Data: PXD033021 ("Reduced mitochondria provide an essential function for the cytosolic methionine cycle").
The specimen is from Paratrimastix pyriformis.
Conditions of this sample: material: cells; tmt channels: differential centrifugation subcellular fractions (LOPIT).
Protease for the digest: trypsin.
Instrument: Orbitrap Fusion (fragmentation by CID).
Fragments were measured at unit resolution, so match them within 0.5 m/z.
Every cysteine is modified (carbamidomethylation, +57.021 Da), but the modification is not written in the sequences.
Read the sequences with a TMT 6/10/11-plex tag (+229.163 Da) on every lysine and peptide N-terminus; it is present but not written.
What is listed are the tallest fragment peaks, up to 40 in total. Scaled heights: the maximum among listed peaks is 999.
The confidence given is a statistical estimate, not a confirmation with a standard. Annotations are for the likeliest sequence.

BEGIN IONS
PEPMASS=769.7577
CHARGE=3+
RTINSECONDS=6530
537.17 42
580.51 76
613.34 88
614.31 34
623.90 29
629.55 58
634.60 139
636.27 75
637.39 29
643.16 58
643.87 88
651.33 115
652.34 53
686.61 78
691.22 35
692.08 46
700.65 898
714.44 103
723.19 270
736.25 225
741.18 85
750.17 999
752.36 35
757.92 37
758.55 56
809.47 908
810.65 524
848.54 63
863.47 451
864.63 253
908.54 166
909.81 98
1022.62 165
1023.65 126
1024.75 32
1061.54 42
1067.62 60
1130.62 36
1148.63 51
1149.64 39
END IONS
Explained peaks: 580.51 is y(10)^2+, 613.34 is y(5), 614.31 is y(5) isotope, 623.90 is y(11)^2+, 634.60 is b(9)-H2O^2+, 651.33 is b(3), 652.34 is b(3) isotope, 700.65 is b(10)^2+, 723.19 is y(13)^2+, 750.17 is b(11)^2+, 809.47 is y(7), 810.65 is y(7) isotope, 863.47 is b(5), 864.63 is b(5) isotope, 908.54 is y(8), 1022.62 is y(9), 1023.65 is y(9) isotope, 1061.54 is b(7), 1130.62 is b(8)-H2O, 1148.63 is b(8), 1149.64 is b(8) isotope
Peptide: YEELVPTSHNVPVPIVER, 0.90
Modified residues: only the fixed ones
Chemical formula: C102[13C]4H168N25[15N]O31
Precursor error: +1.7 ppm
Share of listed intensity explained: 81%
Cleavages seen: 8 of 17
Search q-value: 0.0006
Source protein: Eukaryotic translation initiation factor 5A (PAPYR_5314, A0ABQ8UHU4)
Residues: 72-89
Taxon: Paratrimastix pyriformis
Precursor neutral mass: 2306.251 Da